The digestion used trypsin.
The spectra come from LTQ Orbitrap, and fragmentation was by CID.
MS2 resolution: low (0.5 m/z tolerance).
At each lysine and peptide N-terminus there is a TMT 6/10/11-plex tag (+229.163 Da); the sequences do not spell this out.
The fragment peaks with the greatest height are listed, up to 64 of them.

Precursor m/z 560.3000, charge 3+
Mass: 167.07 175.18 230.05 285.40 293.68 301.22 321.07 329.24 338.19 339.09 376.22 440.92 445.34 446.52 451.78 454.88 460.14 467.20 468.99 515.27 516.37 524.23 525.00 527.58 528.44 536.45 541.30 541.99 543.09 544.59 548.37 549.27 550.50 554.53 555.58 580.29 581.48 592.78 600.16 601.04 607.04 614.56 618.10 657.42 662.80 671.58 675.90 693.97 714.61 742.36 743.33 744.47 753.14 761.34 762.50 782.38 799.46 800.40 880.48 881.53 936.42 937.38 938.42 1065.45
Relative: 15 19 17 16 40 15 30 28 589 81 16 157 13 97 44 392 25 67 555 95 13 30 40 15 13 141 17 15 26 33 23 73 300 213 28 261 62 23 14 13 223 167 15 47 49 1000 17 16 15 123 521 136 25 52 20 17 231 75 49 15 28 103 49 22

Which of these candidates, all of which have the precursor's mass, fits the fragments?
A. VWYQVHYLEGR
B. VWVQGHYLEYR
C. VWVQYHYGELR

B.

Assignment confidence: confident, 99%
Identified fragments:
671.58	b9++
338.19	y2
468.99	b6++
743.33	y5
550.50	b7++
580.29	y4
799.46	b5
607.04	b8++
554.53	precursor-H2O+++
614.56	b3
440.92	y6++
744.47	y5 isotope
742.36	b4
937.38	y7
515.27	b2
800.40	b5 isotope
467.20	y3
581.48	y4 isotope
938.42	y7 isotope
880.48	y6
321.07	y2-NH3
524.23	y8-H2O++
329.24	b1
936.42	b6
753.14	b10++
1065.45	y8
881.53	y6 isotope
516.37	b2 isotope